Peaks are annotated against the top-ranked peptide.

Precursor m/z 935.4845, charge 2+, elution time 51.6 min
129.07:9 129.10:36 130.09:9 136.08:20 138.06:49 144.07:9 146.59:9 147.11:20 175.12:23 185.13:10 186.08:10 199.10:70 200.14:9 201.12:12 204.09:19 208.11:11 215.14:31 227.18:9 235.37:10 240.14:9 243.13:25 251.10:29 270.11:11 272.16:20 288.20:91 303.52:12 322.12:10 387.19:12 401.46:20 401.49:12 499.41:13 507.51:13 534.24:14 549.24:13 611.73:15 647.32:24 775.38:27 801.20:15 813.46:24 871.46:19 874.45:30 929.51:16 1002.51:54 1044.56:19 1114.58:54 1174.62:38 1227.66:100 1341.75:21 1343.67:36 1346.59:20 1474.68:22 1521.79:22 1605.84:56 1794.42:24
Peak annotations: 129.10: y1-H2O, 130.09: y1-NH3, 147.11: y1, 215.14: a2, 243.13: b2, 272.16: a3, 387.19: y3-H2O, 534.24: y4, 647.32: y5, 775.38: y6, 874.45: y7, 1002.51: y8, 1343.67: y11
What it could be:
  LEGNINNLQVQLEEEK (prob. 99%)
Chemical formula: C79H132N22O30
Monoisotopic mass: 1868.9480 Da
Mass error: +3.5 ppm
Cleavages seen: 8 of 15
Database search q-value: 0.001
Protein: Paramyosin (A0A3Q0KEE5)
Residues: 538-553
Organism: Schistosoma mansoni
Observed mass: 1868.954 Da

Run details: organism=Schistosoma mansoni. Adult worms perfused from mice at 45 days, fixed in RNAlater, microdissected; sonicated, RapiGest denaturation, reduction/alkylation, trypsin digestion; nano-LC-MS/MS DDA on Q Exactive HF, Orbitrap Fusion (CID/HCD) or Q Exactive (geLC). Experimental condition: material: esophageal fragment; time: adult, 45 days after mouse infection. Proteins were cut into peptides with trypsin.